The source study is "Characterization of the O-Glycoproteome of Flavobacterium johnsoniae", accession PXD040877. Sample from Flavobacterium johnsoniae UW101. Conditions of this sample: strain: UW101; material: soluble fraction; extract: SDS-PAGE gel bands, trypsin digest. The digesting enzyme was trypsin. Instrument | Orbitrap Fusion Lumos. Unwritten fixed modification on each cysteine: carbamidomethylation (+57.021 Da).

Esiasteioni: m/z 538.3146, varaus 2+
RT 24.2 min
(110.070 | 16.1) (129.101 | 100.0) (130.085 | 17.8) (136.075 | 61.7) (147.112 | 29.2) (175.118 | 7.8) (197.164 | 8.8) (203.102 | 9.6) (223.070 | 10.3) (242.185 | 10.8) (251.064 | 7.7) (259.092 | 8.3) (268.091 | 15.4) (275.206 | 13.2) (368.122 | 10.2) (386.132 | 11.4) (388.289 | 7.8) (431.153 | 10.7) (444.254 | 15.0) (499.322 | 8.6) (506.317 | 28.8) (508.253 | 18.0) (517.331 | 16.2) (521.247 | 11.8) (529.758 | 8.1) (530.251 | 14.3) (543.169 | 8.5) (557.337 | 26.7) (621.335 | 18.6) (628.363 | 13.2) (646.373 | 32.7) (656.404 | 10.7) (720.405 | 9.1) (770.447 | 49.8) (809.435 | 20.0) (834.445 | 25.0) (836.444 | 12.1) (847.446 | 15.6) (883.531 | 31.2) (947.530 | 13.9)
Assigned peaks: none
Candidate sequences: not identified
Measured neutral mass: 1074.615 Da